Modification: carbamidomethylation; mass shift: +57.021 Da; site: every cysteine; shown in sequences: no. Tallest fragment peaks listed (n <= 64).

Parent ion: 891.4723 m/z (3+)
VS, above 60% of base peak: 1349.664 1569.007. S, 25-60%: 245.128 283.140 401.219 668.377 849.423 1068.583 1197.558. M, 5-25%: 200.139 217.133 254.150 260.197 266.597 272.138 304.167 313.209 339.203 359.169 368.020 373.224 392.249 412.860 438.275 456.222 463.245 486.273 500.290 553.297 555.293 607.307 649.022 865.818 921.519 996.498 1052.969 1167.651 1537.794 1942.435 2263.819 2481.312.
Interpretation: GVPGPGFVIPVGFVPGQAFGLTDCRK (prob. 60%)
Measured neutral mass: 2671.395 Da
What each peak is: 463.245 (y3), 849.423 (y7), 996.498 (y8), 1349.664 (y12), 254.150 (b3), 921.519 (b10), 283.140 (int PGQ), 304.167 (int GFV), 359.169 (int GPGF), 401.219 (int PGFV), 456.222 (int PGPGF), 500.290 (int PVGFV), 555.293 (int PGPGFV)

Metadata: Organism(s): Schistosoma mansoni. Conditions of this sample: material: esophageal fragment; time: adult, 45 days after mouse infection. Digestion: trypsin.